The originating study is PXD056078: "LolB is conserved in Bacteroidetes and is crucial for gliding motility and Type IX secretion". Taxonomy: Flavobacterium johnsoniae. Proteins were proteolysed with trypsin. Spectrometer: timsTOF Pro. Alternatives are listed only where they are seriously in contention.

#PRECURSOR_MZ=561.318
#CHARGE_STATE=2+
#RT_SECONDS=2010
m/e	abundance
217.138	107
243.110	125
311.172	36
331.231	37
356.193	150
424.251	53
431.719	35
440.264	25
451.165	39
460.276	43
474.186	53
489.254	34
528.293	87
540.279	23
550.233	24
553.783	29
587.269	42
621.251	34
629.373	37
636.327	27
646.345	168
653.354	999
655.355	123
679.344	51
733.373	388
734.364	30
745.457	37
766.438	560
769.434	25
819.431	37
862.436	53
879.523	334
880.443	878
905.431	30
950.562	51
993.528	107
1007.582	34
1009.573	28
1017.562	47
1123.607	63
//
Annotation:
653.354  y5
766.438  y6
879.523  y7
440.264  y7^2+
950.562  y8
1007.582  y9
243.110  b3
356.193  b4
636.327  y5-NH3
Peptide candidates:
1) NGAILPMLHR [0.99]
Modifications: none
Molecular formula: C49H84N16O12S
Calculated mass: 1120.6175 Da
Backbone bonds with an ion: 5 of 9
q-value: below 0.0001
Source protein: TonB-dependent transporter Oar-like beta-barrel domain-containing protein (Fjoh_3841, A5FD66)
Position in protein: 993-1002
Residues whose order the peaks leave open: P6-R10